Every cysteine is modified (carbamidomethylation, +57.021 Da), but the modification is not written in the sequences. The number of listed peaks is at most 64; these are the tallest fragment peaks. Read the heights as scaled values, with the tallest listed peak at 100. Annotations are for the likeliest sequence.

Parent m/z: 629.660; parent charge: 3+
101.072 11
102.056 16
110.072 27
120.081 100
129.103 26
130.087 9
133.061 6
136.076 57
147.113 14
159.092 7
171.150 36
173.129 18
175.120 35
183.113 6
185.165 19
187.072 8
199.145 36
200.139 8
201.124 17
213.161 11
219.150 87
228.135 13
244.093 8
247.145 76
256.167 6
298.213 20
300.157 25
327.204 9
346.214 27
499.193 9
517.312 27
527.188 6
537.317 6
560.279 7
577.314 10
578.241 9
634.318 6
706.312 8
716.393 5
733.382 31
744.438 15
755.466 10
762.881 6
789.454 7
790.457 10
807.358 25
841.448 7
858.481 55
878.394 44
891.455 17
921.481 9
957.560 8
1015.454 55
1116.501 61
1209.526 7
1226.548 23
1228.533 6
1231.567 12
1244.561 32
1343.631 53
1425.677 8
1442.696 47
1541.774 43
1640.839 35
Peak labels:
101.072 imm Q
110.072 imm H
120.081 imm F
159.092 imm W
171.150 internal VV-CO
175.120 y1
199.145 internal VV
200.139 internal VQ-CO
219.150 a2
228.135 internal VQ
247.145 b2
298.213 internal VVV
327.204 internal VVQ
346.214 b3
706.312 y5
762.881 y13-NH3 2+
807.358 y6
878.394 y7
1015.454 y8
1116.501 y9
1226.548 y10-H2O
1244.561 y10
1343.631 y11
1425.677 y12-NH3
1442.696 y12
1541.774 y13
1640.839 y14
Proposed peptide: VFVVVVQTHATQGWCR
Certainty: 0.99
Mods: only the fixed ones
Chemical formula: C85H131N25O22S
Calculated monoisotopic mass: 1885.9621 Da
Backbone bonds with an ion: 11 of 15
Order taken from the database: V1-F2, Q12-C15

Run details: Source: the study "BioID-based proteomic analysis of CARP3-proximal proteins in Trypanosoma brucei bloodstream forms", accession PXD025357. The sample was prepared from Trypanosoma brucei. BioID streptavidin enrichment; short SDS-PAGE single band, reduction, alkylation, in-gel trypsin digest; nanoLC C18 108 min gradient on Q Exactive, positive mode, top-12 data-dependent HCD. Recorded for this sample: material: cells; time: bloodstream form. Protein cleavage by trypsin. MS instrument: Q Exactive. Fragment m/z values are singly charged equivalents where a charge could be assigned, and as recorded otherwise.